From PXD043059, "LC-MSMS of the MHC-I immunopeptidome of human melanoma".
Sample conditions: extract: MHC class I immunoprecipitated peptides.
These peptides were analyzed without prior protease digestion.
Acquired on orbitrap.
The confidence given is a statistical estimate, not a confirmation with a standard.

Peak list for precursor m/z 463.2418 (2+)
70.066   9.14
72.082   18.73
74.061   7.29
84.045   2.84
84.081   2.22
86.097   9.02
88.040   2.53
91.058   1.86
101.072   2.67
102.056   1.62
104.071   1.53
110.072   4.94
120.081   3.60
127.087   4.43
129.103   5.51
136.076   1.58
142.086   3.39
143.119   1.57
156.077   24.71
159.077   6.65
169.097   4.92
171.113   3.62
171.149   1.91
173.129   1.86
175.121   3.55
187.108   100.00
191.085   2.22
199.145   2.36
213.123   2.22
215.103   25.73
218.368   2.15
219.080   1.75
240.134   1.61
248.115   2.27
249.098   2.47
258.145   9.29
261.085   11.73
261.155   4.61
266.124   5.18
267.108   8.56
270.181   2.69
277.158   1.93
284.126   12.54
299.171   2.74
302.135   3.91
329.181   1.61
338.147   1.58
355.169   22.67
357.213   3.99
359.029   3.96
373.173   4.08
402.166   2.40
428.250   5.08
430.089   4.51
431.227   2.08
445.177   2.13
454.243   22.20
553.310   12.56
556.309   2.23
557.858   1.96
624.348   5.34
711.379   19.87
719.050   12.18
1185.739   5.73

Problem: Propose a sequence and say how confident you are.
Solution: DVSAVVAQH, secure, 99%

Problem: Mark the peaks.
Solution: 156.077 = y1 | 355.169 = y3 | 454.243 = y4 | 553.310 = y5 | 277.158 = y5^2+ | 624.348 = y6 | 711.379 = y7 | 215.103 = b2 | 302.135 = b3 | 373.173 = b4 | 266.124 = y2-H2O | 267.108 = y2-NH3 | 338.147 = y3-NH3 | 284.126 = b3-H2O | 88.040 = a1 | 187.108 = a2 | 143.119 = int(AV-CO) | 159.077 = int(SA) | 171.113 = int(AV) | 171.149 = int(VV-CO) | 199.145 = int(VV) | 240.134 = int(VSA-H2O) | 258.145 = int(VSA) | 270.181 = int(AVV) | 299.171 = int(VAQ) | 357.213 = int(VSAV) | 72.082 = imm(V) | 84.045 = imm(Q-NH3) | 101.072 = imm(Q) | 110.072 = imm(H)

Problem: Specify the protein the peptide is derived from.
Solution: E3 ubiquitin-protein ligase RNF146 (RNF146, Q9NTX7), residues 298 to 306.

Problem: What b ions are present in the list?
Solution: b2, b3 and b4.

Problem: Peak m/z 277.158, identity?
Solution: The signal at m/z 277.158 corresponds to y5^2+, namely the last 5 residues (VVAQH), charge 2+.